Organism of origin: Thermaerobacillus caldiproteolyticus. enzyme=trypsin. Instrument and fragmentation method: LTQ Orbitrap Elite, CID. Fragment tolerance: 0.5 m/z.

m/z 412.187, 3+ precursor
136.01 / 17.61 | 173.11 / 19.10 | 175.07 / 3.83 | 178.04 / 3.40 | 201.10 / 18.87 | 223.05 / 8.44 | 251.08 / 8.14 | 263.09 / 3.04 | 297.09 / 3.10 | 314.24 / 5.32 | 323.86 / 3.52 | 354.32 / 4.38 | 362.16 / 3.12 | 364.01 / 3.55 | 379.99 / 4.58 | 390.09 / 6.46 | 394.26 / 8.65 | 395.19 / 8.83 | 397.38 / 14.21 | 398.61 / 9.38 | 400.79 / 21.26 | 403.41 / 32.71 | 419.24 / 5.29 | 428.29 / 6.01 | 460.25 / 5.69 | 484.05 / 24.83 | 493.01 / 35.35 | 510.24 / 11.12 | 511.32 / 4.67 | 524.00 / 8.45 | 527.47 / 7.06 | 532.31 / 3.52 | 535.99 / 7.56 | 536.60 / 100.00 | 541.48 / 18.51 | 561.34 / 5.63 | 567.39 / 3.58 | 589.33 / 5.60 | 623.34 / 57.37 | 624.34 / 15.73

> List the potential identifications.
YSEEHEWVR
Confidence in the match: 0.99

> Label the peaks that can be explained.
immonium Y = 136.01, y1 = 175.07, a2 = 223.05, b2 = 251.08, b5^2+ = 323.86, b3-18 = 362.16, y6^2+ = 428.29, y3 = 460.25, y7^2+ = 493.01, y8^2+ = 536.60, y4 = 589.33